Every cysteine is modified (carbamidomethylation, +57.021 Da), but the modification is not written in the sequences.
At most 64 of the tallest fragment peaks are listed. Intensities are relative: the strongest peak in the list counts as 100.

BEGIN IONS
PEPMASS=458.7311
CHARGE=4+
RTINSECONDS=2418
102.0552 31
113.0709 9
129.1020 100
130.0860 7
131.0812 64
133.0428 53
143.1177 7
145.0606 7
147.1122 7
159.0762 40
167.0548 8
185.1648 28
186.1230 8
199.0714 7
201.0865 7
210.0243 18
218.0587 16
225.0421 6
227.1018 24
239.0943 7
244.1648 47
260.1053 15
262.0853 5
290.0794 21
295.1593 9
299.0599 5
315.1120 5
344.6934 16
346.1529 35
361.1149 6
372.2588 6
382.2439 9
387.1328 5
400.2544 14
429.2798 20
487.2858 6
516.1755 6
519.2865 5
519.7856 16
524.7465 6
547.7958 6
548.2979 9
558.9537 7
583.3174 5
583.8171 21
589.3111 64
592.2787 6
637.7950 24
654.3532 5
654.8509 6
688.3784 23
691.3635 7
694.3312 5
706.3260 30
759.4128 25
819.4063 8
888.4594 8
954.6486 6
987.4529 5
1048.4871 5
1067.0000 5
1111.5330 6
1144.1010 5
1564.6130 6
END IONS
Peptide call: ASGTKLPECEAVCGKPK 99%
Elemental formula: C76H130N22O26S2; Theoretical neutral mass: 1830.8968 Da; Error: -0.8 ppm; Intensity explained: 62%; Bonds covered: 12 of 16; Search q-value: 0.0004; Taxon: Equus caballus; Observed mass: 1830.895 Da; Residues whose order the peaks leave open: A1-S2, G3-K5, P7-E8
Fragment matches:
102.06  imm. E
129.10  y1-H2O
130.09  y1-NH3
131.08  a2
133.04  imm. C(cam)
147.11  y1
159.08  b2
244.16  y2
295.16  y5 2+
344.69  y6 2+
346.15  internal CGK
361.11  internal CEA
372.26  y3
387.13  internal PEC
400.25  internal GTKL
429.28  y4
516.18  internal PECE
524.75  y9 2+
589.31  y5
637.80  y11 2+
688.38  y6
694.33  y12 2+
759.41  y7
888.46  y8
1048.49  y9

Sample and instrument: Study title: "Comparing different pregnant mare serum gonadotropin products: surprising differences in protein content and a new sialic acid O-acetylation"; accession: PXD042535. Species of origin: Equus caballus. Sample conditions: material: pregnant mare serum gonadotropin product; product: company D. Digestion enzyme: trypsin. MS instrument: Q Exactive.